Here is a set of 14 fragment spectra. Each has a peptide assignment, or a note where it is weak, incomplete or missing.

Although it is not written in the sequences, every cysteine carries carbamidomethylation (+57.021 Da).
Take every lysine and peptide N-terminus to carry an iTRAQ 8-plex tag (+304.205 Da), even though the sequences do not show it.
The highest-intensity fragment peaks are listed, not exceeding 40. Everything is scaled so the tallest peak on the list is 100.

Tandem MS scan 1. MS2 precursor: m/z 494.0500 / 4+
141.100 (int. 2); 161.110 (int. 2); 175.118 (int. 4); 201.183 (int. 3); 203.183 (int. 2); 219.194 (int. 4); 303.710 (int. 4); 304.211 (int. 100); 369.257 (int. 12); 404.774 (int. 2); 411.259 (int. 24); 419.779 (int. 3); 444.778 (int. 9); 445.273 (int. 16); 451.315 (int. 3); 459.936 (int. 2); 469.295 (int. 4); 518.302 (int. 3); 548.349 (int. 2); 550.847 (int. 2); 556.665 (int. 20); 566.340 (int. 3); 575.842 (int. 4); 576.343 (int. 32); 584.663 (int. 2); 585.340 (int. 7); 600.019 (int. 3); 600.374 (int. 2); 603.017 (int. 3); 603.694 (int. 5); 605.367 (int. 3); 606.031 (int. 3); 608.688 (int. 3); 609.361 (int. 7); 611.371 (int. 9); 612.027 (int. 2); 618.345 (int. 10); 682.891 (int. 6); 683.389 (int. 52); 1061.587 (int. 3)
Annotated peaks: 175.118 y1; 304.211 y2(2+); 369.257 b1(2+); 404.774 b2(2+); 411.259 y4(2+); 469.295 b3(2+); 518.302 y6(2+); 576.343 b5(2+); 600.019 b8(3+); 618.345 y8(2+); 683.389 b7(2+)
Best match: KAEVDVDKR isolated at M+1, probability 98%

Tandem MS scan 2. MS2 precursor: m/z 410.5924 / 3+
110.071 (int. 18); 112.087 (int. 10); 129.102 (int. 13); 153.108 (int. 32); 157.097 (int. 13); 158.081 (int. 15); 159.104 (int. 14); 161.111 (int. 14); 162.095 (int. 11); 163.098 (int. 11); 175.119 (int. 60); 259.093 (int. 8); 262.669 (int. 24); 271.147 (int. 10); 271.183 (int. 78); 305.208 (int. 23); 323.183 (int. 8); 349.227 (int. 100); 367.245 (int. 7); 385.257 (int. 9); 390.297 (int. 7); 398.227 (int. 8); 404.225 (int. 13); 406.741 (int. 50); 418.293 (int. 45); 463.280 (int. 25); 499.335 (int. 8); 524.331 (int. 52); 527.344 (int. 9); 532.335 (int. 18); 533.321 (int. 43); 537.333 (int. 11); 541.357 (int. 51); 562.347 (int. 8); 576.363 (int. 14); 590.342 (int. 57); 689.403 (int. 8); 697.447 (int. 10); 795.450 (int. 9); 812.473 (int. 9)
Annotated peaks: 112.087 imm R-NH3; 129.102 int. GV-CO; 157.097 int. GV; 175.119 y1; 262.669 y4-NH3(2+); 271.183 y4(2+); 349.227 y6(2+); 367.245 int. PLR; 398.227 y7-NH3(2+); 406.741 y7(2+); 418.293 b1; 524.331 y4-NH3; 533.321 b2; 541.357 y4; 562.347 a3; 590.342 b3; 697.447 y6; 795.450 y7-NH3; 812.473 y7
Best match: IN[+0.9840]GVPLRR, probability 98%

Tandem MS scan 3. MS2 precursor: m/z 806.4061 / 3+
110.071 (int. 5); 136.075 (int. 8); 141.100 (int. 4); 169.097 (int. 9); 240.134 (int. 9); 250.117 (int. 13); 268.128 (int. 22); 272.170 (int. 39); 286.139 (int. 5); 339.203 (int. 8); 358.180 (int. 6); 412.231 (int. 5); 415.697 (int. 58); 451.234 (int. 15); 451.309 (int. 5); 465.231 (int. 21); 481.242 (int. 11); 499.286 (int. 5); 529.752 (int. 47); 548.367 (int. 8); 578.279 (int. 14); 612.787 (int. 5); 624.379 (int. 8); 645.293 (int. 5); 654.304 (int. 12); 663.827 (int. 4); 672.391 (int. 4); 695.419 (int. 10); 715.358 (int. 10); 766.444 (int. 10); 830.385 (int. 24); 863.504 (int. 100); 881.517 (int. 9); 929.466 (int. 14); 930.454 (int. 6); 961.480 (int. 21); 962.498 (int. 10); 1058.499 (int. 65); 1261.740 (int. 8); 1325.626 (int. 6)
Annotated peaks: 110.071 imm H; 141.100 int. PA-CO; 169.097 int. PA; 240.134 int. PAA; 268.128 int. PST-H2O; 272.170 y2; 286.139 int. PST; 358.180 b4(2+); 412.231 y4-H3PO4; 415.697 b5(2+); 465.231 b6(2+); 481.242 y9(2+); 499.286 b2; 612.787 b9-NH3(2+); 624.379 y6-H3PO4; 695.419 y7-H3PO4; 715.358 b4; 766.444 y8-H3PO4; 830.385 b5; 863.504 y9-H3PO4; 929.466 b6; 961.480 y9; 1325.626 b10-NH3
Best match: GHTDDVQPSTIPAAVIAS[+79.9663]PR isolated at M+1, probability 75%

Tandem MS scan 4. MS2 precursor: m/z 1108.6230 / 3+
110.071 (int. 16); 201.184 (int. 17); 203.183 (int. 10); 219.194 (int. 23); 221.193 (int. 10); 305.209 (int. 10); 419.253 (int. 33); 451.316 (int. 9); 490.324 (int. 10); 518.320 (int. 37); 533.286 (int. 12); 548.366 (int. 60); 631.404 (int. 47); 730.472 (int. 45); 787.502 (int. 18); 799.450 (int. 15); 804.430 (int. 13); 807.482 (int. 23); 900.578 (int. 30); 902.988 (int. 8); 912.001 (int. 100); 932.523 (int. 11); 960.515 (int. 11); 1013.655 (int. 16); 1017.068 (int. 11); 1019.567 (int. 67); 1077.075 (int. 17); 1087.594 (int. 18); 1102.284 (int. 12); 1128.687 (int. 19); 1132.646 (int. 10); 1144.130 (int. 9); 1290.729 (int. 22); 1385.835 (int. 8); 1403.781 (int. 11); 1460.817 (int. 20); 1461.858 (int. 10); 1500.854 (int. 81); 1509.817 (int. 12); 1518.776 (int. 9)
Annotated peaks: 110.071 imm H; 305.209 intact tag; 419.253 b1; 451.316 y1; 490.324 a2; 518.320 b2; 548.366 y2; 631.404 b3; 730.472 b4; 787.502 b5; 799.450 y13(2+); 807.482 y5; 900.578 b6; 902.988 y16-H2O(2+); 912.001 y16(2+); 960.515 b17(2+); 1013.655 b7; 1017.068 b18(2+); 1019.567 y7; 1087.594 b20-NH3(2+); 1102.284 prec-H2O(3+); 1128.687 b8; 1132.646 y8; 1144.130 b21-NH3(2+); 1290.729 y10; 1385.835 b11; 1403.781 y11; 1460.817 y12; 1500.854 b12
Best match: NVIVGILDTGVDPGAHGLGTLPDGTTPK isolated at M+1, probability 99%

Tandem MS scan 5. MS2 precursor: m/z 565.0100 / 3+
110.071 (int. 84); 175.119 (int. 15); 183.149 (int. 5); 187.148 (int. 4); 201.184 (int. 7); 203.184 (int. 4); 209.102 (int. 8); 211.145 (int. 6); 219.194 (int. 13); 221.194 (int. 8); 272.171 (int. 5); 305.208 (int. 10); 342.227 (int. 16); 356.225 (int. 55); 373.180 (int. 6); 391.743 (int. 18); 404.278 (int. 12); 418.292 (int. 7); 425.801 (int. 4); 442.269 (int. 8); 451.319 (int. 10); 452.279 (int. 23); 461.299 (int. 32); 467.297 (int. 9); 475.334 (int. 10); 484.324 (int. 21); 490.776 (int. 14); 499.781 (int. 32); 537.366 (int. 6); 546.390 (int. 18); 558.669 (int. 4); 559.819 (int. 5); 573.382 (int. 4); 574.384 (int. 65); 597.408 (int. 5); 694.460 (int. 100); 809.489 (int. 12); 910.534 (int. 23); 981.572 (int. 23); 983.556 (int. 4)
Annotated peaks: 110.071 imm H; 175.119 y1; 183.149 int. PL-CO; 209.102 int. HA; 211.145 int. PL; 356.225 b4(2+); 391.743 b5(2+); 404.278 b1; 442.269 b6(2+); 461.299 b2; 467.297 y4-NH3; 484.324 y4; 490.776 b7-H2O(2+); 499.781 b7(2+); 546.390 a3; 558.669 prec-H2O(3+); 559.819 y10(2+); 574.384 b3; 597.408 y5; 694.460 y6; 809.489 y7; 910.534 y8; 981.572 y9
Best match: VGLHATDPLPLVR isolated at M+1, probability 99%

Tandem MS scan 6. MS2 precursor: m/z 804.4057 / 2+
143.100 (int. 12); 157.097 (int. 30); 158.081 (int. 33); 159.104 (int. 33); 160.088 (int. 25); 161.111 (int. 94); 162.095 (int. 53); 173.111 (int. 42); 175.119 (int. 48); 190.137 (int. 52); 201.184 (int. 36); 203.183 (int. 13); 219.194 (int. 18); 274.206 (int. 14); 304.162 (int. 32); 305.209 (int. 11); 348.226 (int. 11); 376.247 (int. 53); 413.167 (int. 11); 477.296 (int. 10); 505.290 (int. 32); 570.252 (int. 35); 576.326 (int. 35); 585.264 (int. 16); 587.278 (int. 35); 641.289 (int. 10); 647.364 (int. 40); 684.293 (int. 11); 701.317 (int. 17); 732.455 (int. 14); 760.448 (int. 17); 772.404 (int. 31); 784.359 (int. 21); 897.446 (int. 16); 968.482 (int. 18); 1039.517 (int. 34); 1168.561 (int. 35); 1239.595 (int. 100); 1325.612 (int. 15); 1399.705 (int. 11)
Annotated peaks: 175.119 y1; 304.162 y2; 305.209 intact tag; 376.247 b1; 413.167 int. PGEQ[+0.9840]; 477.296 a2; 505.290 b2; 570.252 y5-NH3; 576.326 b3; 587.278 y5; 647.364 b4; 684.293 y6-NH3; 701.317 y6; 732.455 a5; 760.448 b5; 772.404 prec-CH4SO(2+); 784.359 y7-CH4SO; 968.482 y9-CH4SO; 1039.517 y10-CH4SO; 1168.561 y11-CH4SO
Best match: AEAAIM[+15.9949]NPGEQ[+0.9840]R, probability 99%

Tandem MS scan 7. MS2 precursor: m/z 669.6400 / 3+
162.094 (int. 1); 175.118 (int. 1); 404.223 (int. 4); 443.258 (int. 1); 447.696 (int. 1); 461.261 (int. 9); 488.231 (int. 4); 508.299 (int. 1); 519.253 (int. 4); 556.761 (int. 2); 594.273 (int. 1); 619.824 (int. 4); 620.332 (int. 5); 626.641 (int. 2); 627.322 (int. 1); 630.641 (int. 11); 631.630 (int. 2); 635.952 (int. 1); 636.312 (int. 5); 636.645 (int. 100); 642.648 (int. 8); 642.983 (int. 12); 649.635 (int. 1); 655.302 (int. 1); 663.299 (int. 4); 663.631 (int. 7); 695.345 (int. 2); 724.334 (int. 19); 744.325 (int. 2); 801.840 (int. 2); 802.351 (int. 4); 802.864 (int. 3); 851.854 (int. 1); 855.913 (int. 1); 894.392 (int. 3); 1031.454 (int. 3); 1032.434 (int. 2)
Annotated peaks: 175.118 y1; 404.223 y3; 447.696 y7(2+); 461.261 b2-H3PO4; 488.231 b5(2+); 519.253 y4; 556.761 b6(2+); 594.273 y9(2+); 636.645 prec-H3PO4(3+); 663.299 prec-H2O(3+); 663.631 prec-NH3(3+); 695.345 b9-H3PO4(2+); 724.334 y11(2+); 744.325 b9(2+); 801.840 b10(2+); 894.392 y7; 1031.454 y8
Best match: SS[+79.9663]PYRHPYDDQTR isolated at M+1, probability 70% / S[+79.9663]SPYRHPYDDQTR isolated at M+1, probability 10%

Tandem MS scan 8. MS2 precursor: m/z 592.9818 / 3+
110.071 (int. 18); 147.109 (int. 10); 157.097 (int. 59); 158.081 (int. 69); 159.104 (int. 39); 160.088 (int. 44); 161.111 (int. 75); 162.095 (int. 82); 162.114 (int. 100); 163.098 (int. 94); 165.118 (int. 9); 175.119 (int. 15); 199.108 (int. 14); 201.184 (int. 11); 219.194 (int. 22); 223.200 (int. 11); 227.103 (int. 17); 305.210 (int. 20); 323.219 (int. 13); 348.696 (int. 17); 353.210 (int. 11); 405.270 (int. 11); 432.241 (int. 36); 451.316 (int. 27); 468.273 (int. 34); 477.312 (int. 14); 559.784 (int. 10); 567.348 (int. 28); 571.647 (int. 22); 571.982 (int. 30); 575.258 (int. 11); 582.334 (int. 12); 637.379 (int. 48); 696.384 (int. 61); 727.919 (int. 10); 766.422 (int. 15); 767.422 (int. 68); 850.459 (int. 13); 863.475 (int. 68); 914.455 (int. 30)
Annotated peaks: 305.210 intact tag; 432.241 y5(2+); 451.316 y1; 468.273 b1; 567.348 b2; 571.647 prec-CH4SO(3+); 571.982 prec-CH4SO(3+) iso1; 637.379 y3; 696.384 b3; 766.422 y4; 767.422 b4; 850.459 b5-CH4SO; 863.475 y5; 914.455 b5
Best match: YVEAM[+15.9949]PEGQ[+0.9840]K, probability 98%

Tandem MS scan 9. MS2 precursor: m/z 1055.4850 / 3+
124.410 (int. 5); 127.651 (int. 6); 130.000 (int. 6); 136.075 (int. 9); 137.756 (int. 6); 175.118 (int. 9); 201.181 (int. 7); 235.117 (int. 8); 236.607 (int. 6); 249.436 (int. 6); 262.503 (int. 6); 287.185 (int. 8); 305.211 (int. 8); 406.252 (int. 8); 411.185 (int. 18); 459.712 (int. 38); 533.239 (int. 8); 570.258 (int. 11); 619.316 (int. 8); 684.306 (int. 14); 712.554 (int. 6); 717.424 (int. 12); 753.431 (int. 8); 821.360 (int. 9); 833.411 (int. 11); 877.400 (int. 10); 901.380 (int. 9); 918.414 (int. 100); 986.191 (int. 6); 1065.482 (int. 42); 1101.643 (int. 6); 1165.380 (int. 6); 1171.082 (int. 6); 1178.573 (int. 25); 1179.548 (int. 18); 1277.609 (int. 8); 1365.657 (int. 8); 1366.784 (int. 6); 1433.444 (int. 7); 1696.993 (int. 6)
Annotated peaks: 136.075 imm Y; 175.118 y1; 235.117 int. PH; 305.211 intact tag; 411.185 y6(2+); 459.712 y7(2+); 533.239 y8(2+); 570.258 y4; 684.306 y5; 821.360 y6; 833.411 b4; 901.380 y7-NH3; 918.414 y7; 1065.482 y8; 1178.573 y9
Best match: TS[+79.9663]FIYENNASSSNSVIFPHNHEER isolated at M+1, probability 40% / TSFIY[+79.9663]ENNASSSNSVIFPHNHEER isolated at M+1, probability 25% / T[+79.9663]SFIYENNASSSNSVIFPHNHEER isolated at M+1, probability 5%

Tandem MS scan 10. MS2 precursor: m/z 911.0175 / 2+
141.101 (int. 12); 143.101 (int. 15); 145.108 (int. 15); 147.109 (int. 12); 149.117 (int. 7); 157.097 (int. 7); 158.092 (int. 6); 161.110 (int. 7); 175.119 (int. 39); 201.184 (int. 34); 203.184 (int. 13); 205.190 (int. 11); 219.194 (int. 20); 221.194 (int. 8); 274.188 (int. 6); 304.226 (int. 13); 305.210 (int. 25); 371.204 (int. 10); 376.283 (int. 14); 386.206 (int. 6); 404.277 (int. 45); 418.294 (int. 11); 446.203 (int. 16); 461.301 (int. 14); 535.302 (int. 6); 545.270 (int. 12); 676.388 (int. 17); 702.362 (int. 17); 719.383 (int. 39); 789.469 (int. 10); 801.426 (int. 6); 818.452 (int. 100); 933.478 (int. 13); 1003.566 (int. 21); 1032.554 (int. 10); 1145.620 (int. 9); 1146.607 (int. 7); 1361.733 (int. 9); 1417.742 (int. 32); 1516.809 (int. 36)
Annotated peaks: 158.092 y1-NH3; 175.119 y1; 274.188 y2; 305.210 intact tag; 371.204 y3-NH3; 376.283 a1; 386.206 int. GSQL; 404.277 b1; 446.203 int. PSFN; 461.301 b2; 535.302 y4; 545.270 int. PSFNV; 676.388 b4; 702.362 y6-NH3; 719.383 y6; 789.469 b5; 801.426 y7-NH3; 818.452 y7; 933.478 y8; 1003.566 b7; 1032.554 y9; 1145.620 y10; 1417.742 y13
Best match: VGSQLVN[+0.9840]VPSFNVR, probability 99%

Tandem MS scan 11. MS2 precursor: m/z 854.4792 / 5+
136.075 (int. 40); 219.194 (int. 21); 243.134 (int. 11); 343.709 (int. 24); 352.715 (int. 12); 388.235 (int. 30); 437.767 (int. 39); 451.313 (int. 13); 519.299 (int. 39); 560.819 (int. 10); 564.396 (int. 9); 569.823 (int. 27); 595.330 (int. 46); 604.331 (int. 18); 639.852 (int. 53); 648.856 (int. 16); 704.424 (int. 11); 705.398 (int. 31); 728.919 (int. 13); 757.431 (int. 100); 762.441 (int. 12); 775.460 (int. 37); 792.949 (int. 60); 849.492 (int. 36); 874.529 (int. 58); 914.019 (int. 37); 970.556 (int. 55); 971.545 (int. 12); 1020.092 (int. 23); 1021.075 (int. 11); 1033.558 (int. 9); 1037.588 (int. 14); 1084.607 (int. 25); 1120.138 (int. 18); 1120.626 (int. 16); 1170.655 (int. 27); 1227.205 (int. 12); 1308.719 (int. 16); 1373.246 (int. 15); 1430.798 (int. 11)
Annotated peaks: 136.075 imm Y; 243.134 int. LE; 451.313 y1; 564.396 y2; 704.424 b5; 728.919 y7(2+); 757.431 y8(2+); 775.460 b6; 792.949 y9(2+); 849.492 y10(2+); 874.529 b7; 914.019 y11(2+); 970.556 y12(2+); 1020.092 y13(2+); 1037.588 b8; 1084.607 y14(2+); 1120.138 y15(2+); 1120.626 b9-H2O; 1170.655 y16(2+); 1227.205 y17(2+); 1308.719 y18(2+); 1373.246 y19(2+)
Best match: VGATAAVYTSAILEYLTAEVLELAGNACKDLK isolated at M+1, probability 99%

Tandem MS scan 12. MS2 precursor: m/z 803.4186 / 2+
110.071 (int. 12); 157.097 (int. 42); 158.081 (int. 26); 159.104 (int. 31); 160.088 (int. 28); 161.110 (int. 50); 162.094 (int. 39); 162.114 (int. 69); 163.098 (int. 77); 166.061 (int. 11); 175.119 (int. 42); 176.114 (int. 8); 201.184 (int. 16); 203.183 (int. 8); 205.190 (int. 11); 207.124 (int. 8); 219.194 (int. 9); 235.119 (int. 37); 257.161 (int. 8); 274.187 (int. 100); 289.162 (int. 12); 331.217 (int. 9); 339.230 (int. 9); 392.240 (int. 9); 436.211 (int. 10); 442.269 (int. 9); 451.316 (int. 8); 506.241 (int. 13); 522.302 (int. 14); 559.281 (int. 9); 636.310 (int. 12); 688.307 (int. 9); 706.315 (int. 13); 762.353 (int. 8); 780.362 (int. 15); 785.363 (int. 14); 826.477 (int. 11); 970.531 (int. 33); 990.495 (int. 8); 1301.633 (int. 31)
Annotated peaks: 175.119 y1; 257.161 y2-NH3; 274.187 y2; 392.240 b1; 636.310 b3; 762.353 b5-H2O; 780.362 b5; 826.477 y7; 970.531 y9; 990.495 b7
Best match: SEDGSPIVQN[+0.9840]VR, probability 70% / SEDGSPIVQ[+0.9840]NVR, probability 30%

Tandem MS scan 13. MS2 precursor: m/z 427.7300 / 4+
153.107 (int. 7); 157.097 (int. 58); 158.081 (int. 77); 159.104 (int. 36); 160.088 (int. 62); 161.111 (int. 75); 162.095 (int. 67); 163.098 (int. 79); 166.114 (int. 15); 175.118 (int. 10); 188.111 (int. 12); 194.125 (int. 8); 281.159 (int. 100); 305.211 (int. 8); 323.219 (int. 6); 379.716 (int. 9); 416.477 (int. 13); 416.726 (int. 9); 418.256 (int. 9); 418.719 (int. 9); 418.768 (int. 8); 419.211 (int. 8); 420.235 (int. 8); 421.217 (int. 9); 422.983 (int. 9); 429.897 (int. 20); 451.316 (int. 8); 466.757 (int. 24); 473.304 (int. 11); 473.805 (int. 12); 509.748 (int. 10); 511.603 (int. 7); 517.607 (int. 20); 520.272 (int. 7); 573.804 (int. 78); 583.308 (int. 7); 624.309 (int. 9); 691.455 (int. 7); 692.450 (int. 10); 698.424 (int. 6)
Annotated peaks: 166.114 y2(2+); 175.118 y1; 281.159 y4(2+); 305.211 intact tag; 420.235 b1; 422.983 prec-H2O(4+); 429.897 y10(3+); 466.757 b5(2+); 509.748 y8(2+); 511.603 b10(3+); 573.804 b7(2+)
Best match: DRLNEVDTERR isolated at M+1, probability 90%

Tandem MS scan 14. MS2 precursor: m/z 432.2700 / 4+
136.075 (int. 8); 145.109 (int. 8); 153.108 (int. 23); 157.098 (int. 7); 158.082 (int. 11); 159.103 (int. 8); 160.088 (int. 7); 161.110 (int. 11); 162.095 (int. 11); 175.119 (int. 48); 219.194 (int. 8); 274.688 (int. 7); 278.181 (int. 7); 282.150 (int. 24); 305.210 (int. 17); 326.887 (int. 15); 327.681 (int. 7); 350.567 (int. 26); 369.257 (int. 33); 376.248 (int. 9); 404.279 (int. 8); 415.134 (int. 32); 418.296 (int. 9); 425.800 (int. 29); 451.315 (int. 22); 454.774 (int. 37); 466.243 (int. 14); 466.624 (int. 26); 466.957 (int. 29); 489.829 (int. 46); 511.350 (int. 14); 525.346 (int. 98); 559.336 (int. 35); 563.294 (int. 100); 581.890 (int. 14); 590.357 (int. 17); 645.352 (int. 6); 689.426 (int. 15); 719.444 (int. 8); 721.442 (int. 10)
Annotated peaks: 136.075 imm Y; 175.119 y1; 282.150 y5(2+); 305.210 intact tag; 369.257 b1(2+); 425.800 b2(2+); 466.243 y4; 489.829 b3(2+); 525.346 b4(2+); 563.294 y5; 581.890 b5(2+)
Best match: KLQALPYGAR isolated at M+1, probability 99%

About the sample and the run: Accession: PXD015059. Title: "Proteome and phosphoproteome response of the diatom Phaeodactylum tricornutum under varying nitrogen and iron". This sample is of Phaeodactylum tricornutum origin. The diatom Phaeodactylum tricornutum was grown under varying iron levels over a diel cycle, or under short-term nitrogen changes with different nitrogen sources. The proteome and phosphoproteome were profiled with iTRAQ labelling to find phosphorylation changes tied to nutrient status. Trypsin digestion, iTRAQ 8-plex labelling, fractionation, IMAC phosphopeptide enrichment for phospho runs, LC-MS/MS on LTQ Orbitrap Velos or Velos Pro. The proteins underwent trypsin digestion. Instrument = LTQ Orbitrap Velos.